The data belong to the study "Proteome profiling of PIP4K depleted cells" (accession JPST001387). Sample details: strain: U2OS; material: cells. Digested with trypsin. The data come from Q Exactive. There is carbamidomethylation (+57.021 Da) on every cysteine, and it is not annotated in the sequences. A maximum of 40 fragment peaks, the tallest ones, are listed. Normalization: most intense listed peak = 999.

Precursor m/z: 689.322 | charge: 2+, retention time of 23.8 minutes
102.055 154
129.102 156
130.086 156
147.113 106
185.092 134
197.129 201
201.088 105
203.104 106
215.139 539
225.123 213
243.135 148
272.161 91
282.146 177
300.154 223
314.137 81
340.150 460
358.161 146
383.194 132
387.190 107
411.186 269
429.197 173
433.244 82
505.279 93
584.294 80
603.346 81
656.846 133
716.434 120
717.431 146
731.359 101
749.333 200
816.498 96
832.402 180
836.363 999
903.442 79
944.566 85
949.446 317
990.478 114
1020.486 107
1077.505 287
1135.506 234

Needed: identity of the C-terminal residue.
K = lysine.

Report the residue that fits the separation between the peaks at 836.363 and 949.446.
They sit 113.083 apart, and that matches leucine or isoleucine (L/I) (residue mass 113.084).

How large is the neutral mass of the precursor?
Neutral mass: 1376.629 Da; formula: (m/z − 1.00728) × 2.

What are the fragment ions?
836.363 → y7
215.139 → a2
340.150 → b3-H2O
949.446 → y8
411.186 → b4-H2O
1135.506 → y10
300.154 → internal LDA
225.123 → b2-H2O
749.333 → y6
429.197 → b4
130.086 → y1-NH3
129.102 → y1-H2O
102.055 → a1
243.135 → b2
358.161 → b3
387.190 → y3-H2O
1020.486 → y9
147.113 → y1
272.161 → internal AIS

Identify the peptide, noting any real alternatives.
ELDAISTNEEEK
How sure: 0.99